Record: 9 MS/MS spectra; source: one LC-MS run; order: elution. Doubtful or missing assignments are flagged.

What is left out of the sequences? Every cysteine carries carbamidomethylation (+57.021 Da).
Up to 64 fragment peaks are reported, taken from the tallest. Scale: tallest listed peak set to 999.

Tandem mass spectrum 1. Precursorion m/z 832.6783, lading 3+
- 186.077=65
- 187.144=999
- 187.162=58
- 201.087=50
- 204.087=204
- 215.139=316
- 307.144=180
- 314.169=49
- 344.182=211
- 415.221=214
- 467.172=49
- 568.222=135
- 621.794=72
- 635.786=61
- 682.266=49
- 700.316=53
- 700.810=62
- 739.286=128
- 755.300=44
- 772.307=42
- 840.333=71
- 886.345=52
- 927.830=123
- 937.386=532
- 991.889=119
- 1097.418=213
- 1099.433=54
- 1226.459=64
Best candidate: TLEAVKCDESHECPTGNTCCK (99%)
Fragment annotation:
ion	m/z
a(2)	187.144
int. EA	201.087
b(2)	215.139
y(2)	307.144
int. LEA	314.169
b(3)	344.182
b(4)	415.221
y(3)	467.172
y(4)	568.222
b(11)++	635.786
y(5)	682.266
b(12)++	700.316
y(6)	739.286
y(7)	840.333
y(15)++	927.830
y(8)	937.386
y(9)	1097.418
y(10)	1226.459

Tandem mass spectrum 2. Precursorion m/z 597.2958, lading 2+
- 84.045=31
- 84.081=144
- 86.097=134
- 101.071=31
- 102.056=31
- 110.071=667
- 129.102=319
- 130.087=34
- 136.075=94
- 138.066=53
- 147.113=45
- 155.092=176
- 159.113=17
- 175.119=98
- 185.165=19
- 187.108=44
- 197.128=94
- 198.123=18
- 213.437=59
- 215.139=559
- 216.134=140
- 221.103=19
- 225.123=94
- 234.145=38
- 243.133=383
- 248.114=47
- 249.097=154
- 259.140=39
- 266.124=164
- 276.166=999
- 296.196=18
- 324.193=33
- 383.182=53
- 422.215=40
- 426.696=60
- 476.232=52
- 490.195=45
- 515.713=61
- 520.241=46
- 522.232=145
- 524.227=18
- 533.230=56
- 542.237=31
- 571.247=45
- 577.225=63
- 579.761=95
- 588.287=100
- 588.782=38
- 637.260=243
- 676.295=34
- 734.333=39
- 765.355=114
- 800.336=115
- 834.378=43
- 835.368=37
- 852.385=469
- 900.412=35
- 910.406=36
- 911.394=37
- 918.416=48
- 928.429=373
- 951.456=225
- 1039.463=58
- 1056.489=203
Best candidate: unidentified

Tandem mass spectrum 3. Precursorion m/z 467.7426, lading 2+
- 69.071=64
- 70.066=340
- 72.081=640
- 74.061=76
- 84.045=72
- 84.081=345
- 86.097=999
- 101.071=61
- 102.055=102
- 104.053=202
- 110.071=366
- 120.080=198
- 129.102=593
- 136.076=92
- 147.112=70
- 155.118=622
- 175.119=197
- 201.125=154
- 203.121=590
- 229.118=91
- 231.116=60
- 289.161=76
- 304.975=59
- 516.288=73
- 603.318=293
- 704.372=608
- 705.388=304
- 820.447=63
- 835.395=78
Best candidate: VMTSNLGGR (95%)
Fragment annotation:
ion	m/z
Imm-V	72.081
Imm-T	74.061
Imm-L/I	86.097
Imm-M	104.053
y(1)	175.119
a(2)	203.121
b(2)	231.116
y(3)	289.161
y(5)	516.288
y(6)	603.318
y(7)	704.372

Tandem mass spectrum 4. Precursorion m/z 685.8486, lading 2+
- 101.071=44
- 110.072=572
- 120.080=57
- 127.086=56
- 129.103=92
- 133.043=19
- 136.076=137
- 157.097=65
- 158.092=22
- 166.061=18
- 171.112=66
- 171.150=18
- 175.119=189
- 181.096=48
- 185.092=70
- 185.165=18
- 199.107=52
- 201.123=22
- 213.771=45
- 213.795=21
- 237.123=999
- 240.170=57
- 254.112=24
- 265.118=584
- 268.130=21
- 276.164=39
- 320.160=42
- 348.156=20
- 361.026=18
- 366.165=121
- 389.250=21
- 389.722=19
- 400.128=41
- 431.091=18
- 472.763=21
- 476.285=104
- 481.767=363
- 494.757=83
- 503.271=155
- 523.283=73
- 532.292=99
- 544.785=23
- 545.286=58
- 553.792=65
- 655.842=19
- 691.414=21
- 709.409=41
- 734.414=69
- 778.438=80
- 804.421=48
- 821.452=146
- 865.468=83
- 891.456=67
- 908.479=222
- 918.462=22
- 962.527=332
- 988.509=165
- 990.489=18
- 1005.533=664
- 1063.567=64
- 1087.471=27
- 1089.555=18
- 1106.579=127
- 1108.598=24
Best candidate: unidentified

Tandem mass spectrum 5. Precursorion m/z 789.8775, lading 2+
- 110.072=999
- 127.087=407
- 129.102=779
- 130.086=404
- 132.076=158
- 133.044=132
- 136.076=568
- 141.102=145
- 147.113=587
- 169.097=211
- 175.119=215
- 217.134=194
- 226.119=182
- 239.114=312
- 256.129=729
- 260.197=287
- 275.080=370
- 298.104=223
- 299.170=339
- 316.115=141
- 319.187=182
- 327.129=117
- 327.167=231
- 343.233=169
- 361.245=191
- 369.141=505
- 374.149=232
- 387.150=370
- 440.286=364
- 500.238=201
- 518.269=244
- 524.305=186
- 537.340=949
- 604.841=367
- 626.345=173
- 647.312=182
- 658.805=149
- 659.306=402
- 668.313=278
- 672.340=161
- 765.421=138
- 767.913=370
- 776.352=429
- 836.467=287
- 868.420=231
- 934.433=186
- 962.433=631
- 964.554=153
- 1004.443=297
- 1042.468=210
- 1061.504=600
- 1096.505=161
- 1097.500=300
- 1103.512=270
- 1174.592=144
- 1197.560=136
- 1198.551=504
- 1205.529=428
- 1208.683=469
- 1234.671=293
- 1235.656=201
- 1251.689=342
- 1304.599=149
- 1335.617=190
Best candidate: no reliable match

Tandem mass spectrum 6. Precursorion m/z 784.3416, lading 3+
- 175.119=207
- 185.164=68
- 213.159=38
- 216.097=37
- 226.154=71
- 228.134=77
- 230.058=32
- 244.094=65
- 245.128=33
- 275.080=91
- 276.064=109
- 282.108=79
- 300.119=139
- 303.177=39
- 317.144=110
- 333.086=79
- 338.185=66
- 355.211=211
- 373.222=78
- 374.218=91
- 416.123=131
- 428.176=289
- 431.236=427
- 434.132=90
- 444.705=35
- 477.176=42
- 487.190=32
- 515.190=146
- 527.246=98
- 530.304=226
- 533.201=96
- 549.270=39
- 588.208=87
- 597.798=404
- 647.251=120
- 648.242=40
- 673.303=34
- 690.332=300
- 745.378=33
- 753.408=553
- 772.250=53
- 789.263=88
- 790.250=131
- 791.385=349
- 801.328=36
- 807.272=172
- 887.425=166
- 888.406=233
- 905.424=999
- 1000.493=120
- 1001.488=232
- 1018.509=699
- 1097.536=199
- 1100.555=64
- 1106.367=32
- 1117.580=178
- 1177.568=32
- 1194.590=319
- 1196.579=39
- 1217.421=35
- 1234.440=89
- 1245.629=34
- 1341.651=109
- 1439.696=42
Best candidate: CDGTVNCPSDQVINTCVGAQR (99%)
Fragment annotation:
ion	m/z
y(1)	175.119
int. VI-CO	185.164
int. VI	213.159
int. NT	216.097
int. QV	228.134
int. DQ	244.094
int. NC	275.080
b(2)	276.064
int. PSD-H2O	282.108
int. PSD	300.119
y(2)	303.177
b(3)	333.086
y(3)	374.218
b(4)-H2O	416.123
int. PSDQ	428.176
y(4)	431.236
b(4)	434.132
y(8)-NH3++	444.705
b(5)-H2O	515.190
int. PSDQV	527.246
y(5)	530.304
b(5)	533.201
b(6)	647.251
y(6)-NH3	673.303
y(6)	690.332
b(7)-H2O	789.263
b(7)-NH3	790.250
y(7)	791.385
b(7)	807.272
y(8)-H2O	887.425
y(8)-NH3	888.406
y(8)	905.424
y(9)-H2O	1000.493
y(9)-NH3	1001.488
y(9)	1018.509
y(10)-NH3	1100.555
y(10)	1117.580
b(11)-NH3	1217.421
b(11)	1234.440
y(11)	1245.629
Probably mixed in: KPFPPGSSINGFYR, 2+, precursor 783.91. Ions: b(2) 226.154, b(3) 373.222, y(10) 1097.536, y(11) 1194.590, y(12) 1341.651

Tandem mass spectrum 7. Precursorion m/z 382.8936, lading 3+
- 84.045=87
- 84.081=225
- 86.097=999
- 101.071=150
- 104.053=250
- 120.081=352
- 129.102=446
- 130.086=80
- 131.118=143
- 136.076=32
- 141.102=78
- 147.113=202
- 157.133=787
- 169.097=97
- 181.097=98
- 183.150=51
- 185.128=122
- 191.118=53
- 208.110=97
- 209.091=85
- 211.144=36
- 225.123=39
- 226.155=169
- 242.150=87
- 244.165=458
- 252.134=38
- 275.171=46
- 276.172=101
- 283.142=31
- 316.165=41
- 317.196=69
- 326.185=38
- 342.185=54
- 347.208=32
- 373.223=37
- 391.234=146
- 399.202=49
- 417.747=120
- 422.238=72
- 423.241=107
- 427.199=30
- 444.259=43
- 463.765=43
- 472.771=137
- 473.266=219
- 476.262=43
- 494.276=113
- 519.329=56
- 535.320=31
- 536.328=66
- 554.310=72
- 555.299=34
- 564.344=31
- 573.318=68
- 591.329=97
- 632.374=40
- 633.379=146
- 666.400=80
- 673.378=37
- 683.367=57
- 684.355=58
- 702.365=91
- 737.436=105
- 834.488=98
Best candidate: ALQPAFKFPK (99%)
Fragment annotation:
ion	m/z
Imm-Q-NH3	84.045
Imm-K-NH3	84.081
Imm-L/I	86.097
Imm-Q	101.071
Imm-F	120.081
y(1)-H2O	129.102
y(1)-NH3	130.086
int. PA-CO	141.102
y(1)	147.113
a(2)	157.133
int. PA	169.097
b(2)	185.128
y(2)-H2O	226.155
int. LQ	242.150
y(2)	244.165
int. FK	276.172
int. PAF	316.165
int. AFK	347.208
y(3)-H2O	373.223
y(3)	391.234
y(7)++	417.747
int. FKF	423.241
int. PAFK	444.259
y(8)-NH3++	473.266
int. AFKF	494.276
y(4)	519.329
int. PAFKF	591.329
y(5)	666.400
y(6)	737.436
y(7)	834.488

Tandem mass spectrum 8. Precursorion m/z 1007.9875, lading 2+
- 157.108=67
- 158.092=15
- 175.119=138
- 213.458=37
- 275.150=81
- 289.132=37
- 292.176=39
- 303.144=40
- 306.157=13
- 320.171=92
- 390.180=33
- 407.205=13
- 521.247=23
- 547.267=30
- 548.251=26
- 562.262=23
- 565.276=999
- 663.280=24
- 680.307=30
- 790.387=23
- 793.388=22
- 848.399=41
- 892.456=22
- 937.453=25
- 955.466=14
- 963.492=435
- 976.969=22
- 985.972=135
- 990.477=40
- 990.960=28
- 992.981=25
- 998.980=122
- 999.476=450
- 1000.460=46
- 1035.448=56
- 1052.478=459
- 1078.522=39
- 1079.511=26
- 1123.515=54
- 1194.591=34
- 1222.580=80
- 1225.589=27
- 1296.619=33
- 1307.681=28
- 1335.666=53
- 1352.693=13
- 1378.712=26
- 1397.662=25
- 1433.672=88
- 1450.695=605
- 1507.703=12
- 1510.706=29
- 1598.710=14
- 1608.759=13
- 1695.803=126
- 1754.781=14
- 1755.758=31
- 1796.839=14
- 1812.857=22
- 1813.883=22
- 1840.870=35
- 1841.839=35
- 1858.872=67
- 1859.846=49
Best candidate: RYPGGSTAFDAVIDGTTMR (99%)
Fragment annotation:
ion	m/z
y(1)-H2O	157.108
y(1)-NH3	158.092
y(1)	175.119
y(2)-NH3	289.132
a(2)	292.176
b(2)-NH3	303.144
y(2)	306.157
b(2)	320.171
y(3)-NH3	390.180
y(3)	407.205
y(5)-H2O	547.267
y(5)-NH3	548.251
b(11)++	562.262
y(5)	565.276
y(6)-NH3	663.280
y(6)	680.307
b(8)	790.387
y(7)	793.388
y(17)++	848.399
y(8)	892.456
b(9)	937.453
y(9)	963.492
precursor-H2O++	998.980
precursor-NH3++	999.476
b(10)-NH3	1035.448
b(10)	1052.478
y(10)	1078.522
b(11)	1123.515
a(12)	1194.591
b(12)	1222.580
y(11)	1225.589
y(12)	1296.619
a(13)	1307.681
b(13)	1335.666
y(13)	1397.662
b(14)-NH3	1433.672
b(14)	1450.695
b(15)	1507.703
b(16)	1608.759
y(17)	1695.803
a(18)	1812.857
b(18)	1840.870
y(18)-NH3	1841.839
y(18)	1858.872

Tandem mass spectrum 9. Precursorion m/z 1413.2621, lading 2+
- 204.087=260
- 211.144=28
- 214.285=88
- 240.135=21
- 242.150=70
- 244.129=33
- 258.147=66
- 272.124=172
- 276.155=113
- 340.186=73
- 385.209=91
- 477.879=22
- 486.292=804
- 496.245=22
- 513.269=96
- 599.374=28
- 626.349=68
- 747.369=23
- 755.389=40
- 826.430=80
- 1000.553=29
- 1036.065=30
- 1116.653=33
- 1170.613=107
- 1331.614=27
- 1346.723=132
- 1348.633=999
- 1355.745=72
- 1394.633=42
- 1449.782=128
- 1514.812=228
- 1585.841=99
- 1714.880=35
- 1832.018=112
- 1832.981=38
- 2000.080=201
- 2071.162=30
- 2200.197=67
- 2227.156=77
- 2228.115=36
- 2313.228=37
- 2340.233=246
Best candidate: DGVLQIEAPAPHSVSAHKEFLIPIEK (90%)
Fragment annotation:
ion	m/z
int. IP	211.144
int. APA	240.135
int. LQ	242.150
a(3)	244.129
y(2)-H2O	258.147
b(3)	272.124
y(2)	276.155
int. PIE	340.186
b(4)	385.209
y(4)	486.292
b(5)-NH3	496.245
b(5)	513.269
y(5)	599.374
b(6)	626.349
b(7)	755.389
b(8)	826.430
y(18)++	1000.553
y(19)++	1036.065
y(9)	1116.653
b(22)++	1170.613
y(25)-H2O++	1346.723
y(25)++	1355.745
y(16)	1832.018
y(18)	2000.080
y(19)	2071.162
y(20)	2200.197
b(21)	2227.156
y(21)	2313.228
b(22)	2340.233

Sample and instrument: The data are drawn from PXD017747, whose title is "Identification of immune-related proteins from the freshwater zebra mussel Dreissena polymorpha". The biological material was derived from Dreissena polymorpha. Protease for the digest: trypsin. The peptides were measured on Q Exactive HF.